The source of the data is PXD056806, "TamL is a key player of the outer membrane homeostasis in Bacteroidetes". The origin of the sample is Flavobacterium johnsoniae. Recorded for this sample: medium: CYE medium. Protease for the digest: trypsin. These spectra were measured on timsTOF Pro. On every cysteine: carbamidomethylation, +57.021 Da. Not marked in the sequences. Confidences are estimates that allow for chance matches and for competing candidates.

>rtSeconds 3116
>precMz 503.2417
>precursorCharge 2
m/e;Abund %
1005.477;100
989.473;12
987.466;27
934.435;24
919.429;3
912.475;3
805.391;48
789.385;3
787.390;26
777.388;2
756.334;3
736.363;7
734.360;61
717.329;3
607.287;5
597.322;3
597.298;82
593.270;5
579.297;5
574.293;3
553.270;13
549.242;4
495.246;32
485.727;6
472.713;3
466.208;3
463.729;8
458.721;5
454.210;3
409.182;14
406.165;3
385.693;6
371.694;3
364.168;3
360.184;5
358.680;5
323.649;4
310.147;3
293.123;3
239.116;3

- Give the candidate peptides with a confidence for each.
  AEAHTTYGR (secure, 99%)

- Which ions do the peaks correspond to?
  1005.477 (precursor), 597.298 (y5), 734.360 (y6), 805.391 (y7), 787.390 (y7-H2O), 934.435 (y8), 409.182 (b4), 358.680 (y6-H2O 2+), 593.270 (b6-H2O), 756.334 (b7-H2O), 717.329 (y6-NH3)

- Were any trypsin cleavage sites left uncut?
  No.

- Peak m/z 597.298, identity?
  It is y5 at m/z 597.298: the last 5 residues (TTYGR), charge 1+.